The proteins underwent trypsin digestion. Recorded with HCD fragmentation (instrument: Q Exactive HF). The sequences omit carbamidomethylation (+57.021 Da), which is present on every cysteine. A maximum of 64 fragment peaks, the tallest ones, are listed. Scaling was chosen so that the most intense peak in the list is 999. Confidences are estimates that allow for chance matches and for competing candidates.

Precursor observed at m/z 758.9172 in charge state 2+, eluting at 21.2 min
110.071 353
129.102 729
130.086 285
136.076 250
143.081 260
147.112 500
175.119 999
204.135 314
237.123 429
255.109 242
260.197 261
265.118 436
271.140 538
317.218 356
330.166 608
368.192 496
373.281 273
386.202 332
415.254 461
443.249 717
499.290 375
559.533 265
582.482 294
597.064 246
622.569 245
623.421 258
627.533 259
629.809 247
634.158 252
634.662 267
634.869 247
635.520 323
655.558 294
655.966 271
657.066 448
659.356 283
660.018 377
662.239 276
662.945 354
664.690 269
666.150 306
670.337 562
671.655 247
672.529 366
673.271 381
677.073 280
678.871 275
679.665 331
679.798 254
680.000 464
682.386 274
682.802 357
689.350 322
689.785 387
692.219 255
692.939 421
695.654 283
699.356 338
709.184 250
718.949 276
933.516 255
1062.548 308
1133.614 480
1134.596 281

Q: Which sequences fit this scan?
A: AAQLAESKTDELIK
Estimated probability: 99%

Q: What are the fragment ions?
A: y1-H2O (129.102) | y1-NH3 (130.086) | b2 (143.081) | y1 (147.112) | y2 (260.197) | b3 (271.140) | y3 (373.281) | y12-H2O^2+ (678.871) | y8 (933.516) | y10 (1133.614)

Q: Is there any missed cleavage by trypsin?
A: Cleavage did not occur after K8; the total is 1.

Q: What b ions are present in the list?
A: b2 and b3.